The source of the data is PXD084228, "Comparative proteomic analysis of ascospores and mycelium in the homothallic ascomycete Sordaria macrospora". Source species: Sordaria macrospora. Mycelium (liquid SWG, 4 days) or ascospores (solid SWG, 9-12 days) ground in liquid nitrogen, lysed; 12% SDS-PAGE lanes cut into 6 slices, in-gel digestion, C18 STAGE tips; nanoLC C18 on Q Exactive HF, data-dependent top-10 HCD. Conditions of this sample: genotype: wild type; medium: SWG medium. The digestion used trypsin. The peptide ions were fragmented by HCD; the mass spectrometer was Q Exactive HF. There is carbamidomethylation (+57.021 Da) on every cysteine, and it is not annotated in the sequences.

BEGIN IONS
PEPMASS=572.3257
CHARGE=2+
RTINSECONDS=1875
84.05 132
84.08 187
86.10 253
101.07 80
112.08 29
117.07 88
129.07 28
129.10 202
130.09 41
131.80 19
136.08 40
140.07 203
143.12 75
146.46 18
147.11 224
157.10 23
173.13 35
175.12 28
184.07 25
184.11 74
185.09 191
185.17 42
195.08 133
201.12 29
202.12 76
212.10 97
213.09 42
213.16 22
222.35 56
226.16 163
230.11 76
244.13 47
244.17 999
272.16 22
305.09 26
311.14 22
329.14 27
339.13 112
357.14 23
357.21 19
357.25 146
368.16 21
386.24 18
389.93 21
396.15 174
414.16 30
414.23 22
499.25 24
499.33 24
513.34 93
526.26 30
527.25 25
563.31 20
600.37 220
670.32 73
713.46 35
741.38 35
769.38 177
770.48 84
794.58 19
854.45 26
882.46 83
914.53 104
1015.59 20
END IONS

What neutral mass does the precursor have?
Result 1142.637 Da; calc: (m/z − 1.00728) × 2.

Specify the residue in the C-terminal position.
The residue is lysine (K).

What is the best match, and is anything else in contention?
QTGSGLSGVLPK
Match probability: 0.99

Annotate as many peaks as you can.
84.05 [imm(Q-NH3)], 84.08 [imm(K-NH3)], 86.10 [imm(L/I)], 101.07 [a1], 129.10 [y1-H2O], 130.09 [y1-NH3], 147.11 [y1], 157.10 [internal GV], 173.13 [internal LS-CO], 185.17 [internal VL-CO], 201.12 [internal LS], 202.12 [a2], 212.10 [b2-H2O], 213.09 [b2-NH3], 213.16 [internal VL], 226.16 [y2-H2O], 230.11 [b2], 244.17 [y2], 357.14 [b4-NH3], 357.25 [y3], 414.16 [b5-NH3], 513.34 [y5], 526.26 [b6-H2O], 527.25 [b6-NH3], 563.31 [parent-H2O 2+], 600.37 [y6], 670.32 [b8-H2O], 713.46 [y7], 769.38 [b9-H2O], 770.48 [y8], 882.46 [b10-H2O], 914.53 [y10], 1015.59 [y11]

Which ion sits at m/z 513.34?
The peak at m/z 513.34 is y5: the last 5 residues (GVLPK), charge 1+.